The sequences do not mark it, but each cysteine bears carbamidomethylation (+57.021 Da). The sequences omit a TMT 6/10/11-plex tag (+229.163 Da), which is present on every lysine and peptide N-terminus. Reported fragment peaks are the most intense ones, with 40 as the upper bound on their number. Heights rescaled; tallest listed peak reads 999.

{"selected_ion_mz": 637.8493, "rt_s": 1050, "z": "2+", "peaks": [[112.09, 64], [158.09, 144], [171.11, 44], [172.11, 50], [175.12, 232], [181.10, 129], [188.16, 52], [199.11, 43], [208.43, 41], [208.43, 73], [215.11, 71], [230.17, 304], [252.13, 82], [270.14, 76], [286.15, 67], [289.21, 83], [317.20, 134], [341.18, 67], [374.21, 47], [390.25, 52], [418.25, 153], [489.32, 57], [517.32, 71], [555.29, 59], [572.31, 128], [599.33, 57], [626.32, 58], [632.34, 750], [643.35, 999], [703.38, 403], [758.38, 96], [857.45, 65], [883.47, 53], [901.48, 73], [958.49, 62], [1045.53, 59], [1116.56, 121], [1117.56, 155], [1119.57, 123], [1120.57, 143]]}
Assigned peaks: 643.35 (y(7)) | 632.34 (b(4)) | 703.38 (b(5)) | 230.17 (tag ion) | 175.12 (y(1)) | 418.25 (b(2)) | 158.09 (y(1)-NH3) | 317.20 (b(1)) | 181.10 (internal PT-H2O) | 572.31 (y(6)) | 758.38 (y(8)) | 289.21 (a(1)) | 252.13 (internal APT-H2O) | 270.14 (internal APT) | 901.48 (b(7)) | 517.32 (b(3)) | 215.11 (y(2)-NH3) | 341.18 (internal APTA) | 286.15 (y(3)-NH3) | 857.45 (y(9)) | 112.09 (Imm-R-NH3) | 958.49 (y(10)) | 555.29 (y(6)-NH3) | 626.32 (y(7)-NH3) | 489.32 (a(3)) | 883.47 (b(7)-H2O) | 390.25 (a(2)) | 374.21 (y(4)) | 171.11 (internal PT-CO) | 199.11 (internal PT)
Proposed peptide: STVDAPTAAGR
P(correct): 0.99
Not ruled out: none
Chemical formula: C50[13C]4H92N15[15N]O19 | Cleavages seen: 7 of 10 | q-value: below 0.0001 | Source protein: T-complex protein 1 subunit eta (CCT7, Q99832) | Residues: 525-535 | Species: Homo sapiens | Order not fixed by the main ion series: P6-T7, A8-G10

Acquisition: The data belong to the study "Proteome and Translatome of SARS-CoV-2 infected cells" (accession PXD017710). Taxonomy: Homo sapiens. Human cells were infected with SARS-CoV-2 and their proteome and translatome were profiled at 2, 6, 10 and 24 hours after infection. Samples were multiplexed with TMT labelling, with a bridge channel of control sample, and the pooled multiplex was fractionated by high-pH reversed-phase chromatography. Sample details: run type: fraction series; material: cells; fraction: 2. Proteolytic enzyme: trypsin. Instrument: Q Exactive HF; fragmentation: HCD.